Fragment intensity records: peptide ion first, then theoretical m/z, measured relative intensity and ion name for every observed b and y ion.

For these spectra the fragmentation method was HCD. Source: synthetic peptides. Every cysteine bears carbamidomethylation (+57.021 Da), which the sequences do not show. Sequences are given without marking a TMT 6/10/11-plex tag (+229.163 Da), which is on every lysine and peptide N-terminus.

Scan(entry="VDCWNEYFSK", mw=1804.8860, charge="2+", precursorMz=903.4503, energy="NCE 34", mz=np.array([329.239, 376.276, 444.266, 463.308, 604.296, 610.376, 773.440, 790.376, 902.482, 1016.525, 1033.461, 1196.524, 1202.604, 1343.593, 1362.635, 1430.625, 1477.662]), i=np.array([0.44, 0.40, 1.00, 0.49, 0.28, 0.45, 0.42, 0.19, 0.22, 0.30, 0.41, 0.26, 0.14, 0.19, 0.38, 0.11, 0.24]), assignment=["b1", "y1", "b2", "y2", "b3", "y3", "y4", "b4", "y5", "y6", "b6", "b7", "y7", "b8", "y8", "b9", "y9"])

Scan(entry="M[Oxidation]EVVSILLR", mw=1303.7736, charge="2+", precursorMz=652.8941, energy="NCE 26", mz=np.array([175.119, 288.203, 377.206, 401.287, 506.248, 514.371, 601.403, 605.317, 700.472, 704.385, 791.417, 799.540, 904.501, 928.583, 1017.585, 1130.669]), i=np.array([1.00, 0.07, 0.15, 0.09, 0.32, 0.10, 0.10, 0.08, 0.15, 0.14, 0.11, 0.40, 0.29, 0.35, 0.45, 0.42]), assignment=["y1", "y2", "b1", "y3", "b2", "y4", "y5", "b3", "y6", "b4", "b5", "y7", "b6", "y8", "b7", "b8"])

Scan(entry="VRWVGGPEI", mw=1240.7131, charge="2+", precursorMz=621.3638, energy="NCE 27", mz=np.array([132.102, 329.239, 358.197, 385.747, 414.258, 415.219, 442.769, 472.240, 491.295, 555.817, 571.309, 671.419, 770.487, 884.530, 913.489, 1110.626]), i=np.array([0.05, 0.05, 0.16, 0.04, 0.05, 0.05, 0.05, 0.05, 0.06, 1.00, 0.03, 0.03, 0.03, 0.07, 0.03, 0.03]), assignment=["y1", "b1", "y3", "b4++", "b5++", "y4", "b6++", "y5", "b7++", "b8++", "y6", "b3", "b4", "b6", "y8", "b8"])

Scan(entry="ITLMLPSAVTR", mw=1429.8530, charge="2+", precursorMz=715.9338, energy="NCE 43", mz=np.array([175.119, 276.167, 343.254, 375.235, 444.302, 446.272, 533.304, 557.386, 630.357, 688.427, 743.441, 801.511, 874.482, 985.595, 987.566, 1056.632, 1088.613]), i=np.array([0.72, 0.13, 0.78, 0.07, 0.54, 0.09, 0.05, 0.71, 0.41, 1.00, 0.17, 0.66, 0.20, 0.06, 0.15, 0.04, 0.38]), assignment=["y1", "y2", "b1", "y3", "b2", "y4", "y5", "b3", "y6", "b4", "y7", "b5", "y8", "b7", "y9", "b8", "y10"])

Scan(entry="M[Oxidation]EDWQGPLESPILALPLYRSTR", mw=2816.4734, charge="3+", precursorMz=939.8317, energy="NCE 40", mz=np.array([175.119, 276.167, 363.199, 377.206, 446.754, 503.296, 506.248, 538.814, 595.356, 621.275, 682.363, 700.425, 743.941, 795.447, 807.354, 808.462, 892.500, 913.530, 935.413, 942.041, 992.435, 1005.584, 1076.621, 1099.110, 1189.705, 1399.842, 1486.874]), i=np.array([0.94, 0.15, 0.33, 0.15, 0.42, 0.18, 0.09, 0.09, 0.18, 0.79, 0.09, 0.42, 0.61, 0.09, 0.36, 0.12, 1.00, 0.30, 0.55, 0.36, 0.97, 0.27, 0.36, 0.55, 0.33, 0.21, 0.15]), assignment=["y1", "y2", "y3", "b1", "y7++", "y8++", "b2", "y9++", "y10++", "b3", "y5", "y12++", "y13++", "y6", "b4", "y14++", "y7", "y16++", "b5", "y17++", "b6", "y8", "y9", "y19++", "y10", "y12", "y13"])

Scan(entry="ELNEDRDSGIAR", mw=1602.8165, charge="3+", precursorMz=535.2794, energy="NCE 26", mz=np.array([175.119, 246.156, 387.714, 416.262, 445.228, 493.759, 503.294, 551.272, 586.340, 618.321, 623.299, 679.841, 715.382, 830.409]), i=np.array([0.15, 0.02, 0.42, 0.04, 1.00, 0.07, 0.18, 0.24, 0.05, 0.07, 0.09, 0.19, 0.56, 0.13]), assignment=["y1", "y2", "y7++", "y4", "y8++", "b6++", "y5", "b7++", "b3", "y6", "b9++", "b10++", "b4", "b5"])

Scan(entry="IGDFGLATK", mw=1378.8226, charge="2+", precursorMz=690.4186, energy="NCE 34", mz=np.array([343.254, 376.276, 400.276, 477.323, 515.303, 548.361, 661.445, 662.371, 718.466, 832.477, 865.534, 903.514, 980.561, 1004.561, 1037.583]), i=np.array([0.38, 0.26, 0.10, 0.24, 1.00, 0.26, 0.07, 0.11, 0.19, 0.14, 0.49, 0.10, 0.05, 0.05, 0.25]), assignment=["b1", "y1", "b2", "y2", "b3", "y3", "y4", "b4", "y5", "b6", "y6", "b7", "y7", "b8", "y8"])

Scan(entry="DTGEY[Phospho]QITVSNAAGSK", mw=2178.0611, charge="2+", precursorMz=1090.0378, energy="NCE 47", mz=np.array([345.197, 376.276, 446.245, 463.308, 503.266, 520.329, 591.366, 632.309, 662.403, 776.446, 863.478, 875.339, 962.547, 1003.397, 1063.594, 1116.481]), i=np.array([1.00, 0.32, 0.28, 0.17, 0.28, 0.29, 0.17, 0.72, 0.08, 0.04, 0.07, 0.19, 0.03, 0.18, 0.02, 0.04]), assignment=["b1", "y1", "b2", "y2", "b3", "y3", "y4", "b4", "y5", "y6", "y7", "b5", "y8", "b6", "y9", "b7"])

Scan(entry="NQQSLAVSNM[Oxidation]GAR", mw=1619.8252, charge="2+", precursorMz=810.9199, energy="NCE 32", mz=np.array([175.119, 303.178, 344.213, 472.272, 600.330, 651.288, 687.362, 800.446, 821.393, 871.484, 970.552, 1021.510, 1057.584]), i=np.array([0.75, 0.25, 0.75, 0.75, 0.75, 0.25, 0.50, 0.75, 0.25, 1.00, 1.00, 0.25, 0.25]), assignment=["y1", "y3", "b1", "b2", "b3", "y6", "b4", "b5", "y8", "b6", "b7", "y10", "b8"])

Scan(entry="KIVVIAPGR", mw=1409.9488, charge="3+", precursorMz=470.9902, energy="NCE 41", mz=np.array([175.119, 232.140, 294.218, 329.193, 350.760, 400.230, 400.294, 449.828, 506.370, 513.314, 541.889, 587.428, 612.383, 700.512, 711.451, 799.581, 824.535, 898.649, 1011.733]), i=np.array([0.45, 0.03, 0.50, 0.32, 0.56, 0.26, 1.00, 0.91, 0.34, 0.28, 0.13, 0.12, 0.34, 0.06, 0.25, 0.08, 0.21, 0.09, 0.02]), assignment=["y1", "y2", "b1++", "y3", "b2++", "y4", "b3++", "b4++", "b5++", "y5", "b6++", "b1", "y6", "b2", "y7", "b3", "y8", "b4", "b5"])